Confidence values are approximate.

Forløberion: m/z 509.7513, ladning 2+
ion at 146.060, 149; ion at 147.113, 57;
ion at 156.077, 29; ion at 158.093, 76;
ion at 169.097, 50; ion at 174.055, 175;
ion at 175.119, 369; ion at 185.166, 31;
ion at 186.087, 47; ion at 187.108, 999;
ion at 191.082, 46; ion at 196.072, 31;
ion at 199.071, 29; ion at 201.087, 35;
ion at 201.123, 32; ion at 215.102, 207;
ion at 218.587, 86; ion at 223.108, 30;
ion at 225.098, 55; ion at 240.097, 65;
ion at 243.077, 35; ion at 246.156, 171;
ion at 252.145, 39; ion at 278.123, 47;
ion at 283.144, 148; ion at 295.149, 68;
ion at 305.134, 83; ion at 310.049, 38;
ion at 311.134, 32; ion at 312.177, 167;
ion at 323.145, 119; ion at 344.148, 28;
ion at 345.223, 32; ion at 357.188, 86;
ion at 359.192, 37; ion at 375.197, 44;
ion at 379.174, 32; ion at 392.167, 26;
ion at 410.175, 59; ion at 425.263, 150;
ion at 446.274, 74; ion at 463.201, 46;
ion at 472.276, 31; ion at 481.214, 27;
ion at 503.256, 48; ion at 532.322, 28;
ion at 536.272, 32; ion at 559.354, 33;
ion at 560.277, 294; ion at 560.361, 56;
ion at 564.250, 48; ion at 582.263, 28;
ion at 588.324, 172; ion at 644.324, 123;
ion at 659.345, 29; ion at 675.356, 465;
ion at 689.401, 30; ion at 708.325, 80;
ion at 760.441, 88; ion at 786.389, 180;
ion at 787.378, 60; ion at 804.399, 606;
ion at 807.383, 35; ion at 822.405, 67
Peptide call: DVESYIHR
Posterior probability: 99%
Other possibilities: none
Precursor mass error: +0.1 ppm
Matched intensity: 53%
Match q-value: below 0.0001
Neutral mass: 1017.488 Da
Order not shown by the fragments: D1-V2
Fragment ions: 175.119 is y1, 312.177 is y2, 425.263 is y3, 588.324 is y4, 675.356 is y5, 804.399 is y6, 215.102 is b2, 344.148 is b3, 158.093 is y1-NH3, 295.149 is y2-NH3, 786.389 is y6-H2O, 787.378 is y6-NH3, 187.108 is a2

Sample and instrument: The sample originates from Homo sapiens. Conditions of this sample: material: cells; extract: streptavidin pull-down of biotinylated proteins. Digestion was done with trypsin. Recorded on Q Exactive HF. Fragment m/z values are singly charged equivalents where a charge could be assigned, and as recorded otherwise.